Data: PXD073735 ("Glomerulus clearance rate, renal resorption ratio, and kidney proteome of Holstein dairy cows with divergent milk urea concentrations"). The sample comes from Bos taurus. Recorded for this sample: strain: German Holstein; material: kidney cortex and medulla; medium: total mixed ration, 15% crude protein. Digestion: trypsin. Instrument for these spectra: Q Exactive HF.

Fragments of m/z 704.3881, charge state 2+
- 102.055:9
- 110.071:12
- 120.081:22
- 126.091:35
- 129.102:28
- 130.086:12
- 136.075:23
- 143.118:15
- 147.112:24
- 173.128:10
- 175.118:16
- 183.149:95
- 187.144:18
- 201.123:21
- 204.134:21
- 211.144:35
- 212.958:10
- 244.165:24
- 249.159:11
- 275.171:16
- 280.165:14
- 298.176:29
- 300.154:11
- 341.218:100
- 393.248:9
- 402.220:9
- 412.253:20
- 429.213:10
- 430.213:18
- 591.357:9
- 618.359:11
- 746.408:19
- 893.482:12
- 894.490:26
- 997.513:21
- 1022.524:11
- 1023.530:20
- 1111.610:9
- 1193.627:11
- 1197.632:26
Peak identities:
| m/z | ion |
|---|---|
| 147.112 | y1 +K |
| 244.165 | y2 +P |
| 341.218 | y3 +P |
| 412.253 | y4 +A |
| 997.513 | y9 |
| 1197.632 | y11 +SI |
| 211.144 | b2 +PL |
| 298.176 | b3 +S |
| 129.102 | y1-18 |
| 130.086 | y1-17 |
| 280.165 | b3-18 |
| 393.248 | b4-18 |
| 183.149 | a2 |
| 173.128 | int LS-28 |
| 201.123 | int LS |
| 300.154 | int EVA |
| 102.055 | imm(E) |
Interpretation: PLSIEEVEVAPPK
Posterior probability: 99%
Mods: none
Share of listed intensity explained: 57%
Backbone bonds with an ion: 7 of 12
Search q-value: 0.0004
Neutral mass: 1406.762 Da